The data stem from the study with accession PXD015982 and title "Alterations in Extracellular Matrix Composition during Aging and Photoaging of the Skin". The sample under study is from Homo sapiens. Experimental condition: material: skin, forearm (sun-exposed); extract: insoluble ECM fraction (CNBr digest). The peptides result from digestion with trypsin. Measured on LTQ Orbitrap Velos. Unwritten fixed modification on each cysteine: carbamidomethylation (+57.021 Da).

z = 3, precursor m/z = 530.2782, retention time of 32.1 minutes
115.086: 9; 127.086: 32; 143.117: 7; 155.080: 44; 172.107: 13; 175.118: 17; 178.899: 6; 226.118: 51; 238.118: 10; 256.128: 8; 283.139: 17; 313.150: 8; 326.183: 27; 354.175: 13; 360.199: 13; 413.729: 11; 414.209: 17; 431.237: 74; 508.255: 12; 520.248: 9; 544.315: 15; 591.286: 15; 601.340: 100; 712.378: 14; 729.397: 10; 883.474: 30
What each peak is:
| m/z | ion |
|---|---|
| 175.118 | y1 |
| 360.199 | y3 |
| 431.237 | y4 |
| 544.315 | y5 |
| 601.340 | y6 |
| 729.397 | y7 |
| 413.729 | y8 2+ |
| 883.474 | y9 |
| 155.080 | b2 |
| 226.118 | b3 |
| 283.139 | b4 |
| 354.175 | b5 |
| 508.255 | b7 |
| 414.209 | y4-NH3 |
| 712.378 | y7-NH3 |
| 591.286 | b8-H2O |
| 127.086 | a2 |
| 326.183 | a5 |
| 238.118 | PGT-H2O internal |
| 256.128 | PGT internal |
| 313.150 | GTPG internal |
What it could be:
1. GPAGAPGTPGPQGIAGQR: near certain
Elemental formula: C67H109N23O22
Matched intensity: 92%
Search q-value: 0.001
Protein: Collagen alpha-1(I) chain (COL1A1, P02452)
Taxon: Homo sapiens
Measured neutral mass: 1587.813 Da
Cleavage: one end was not made by the enzyme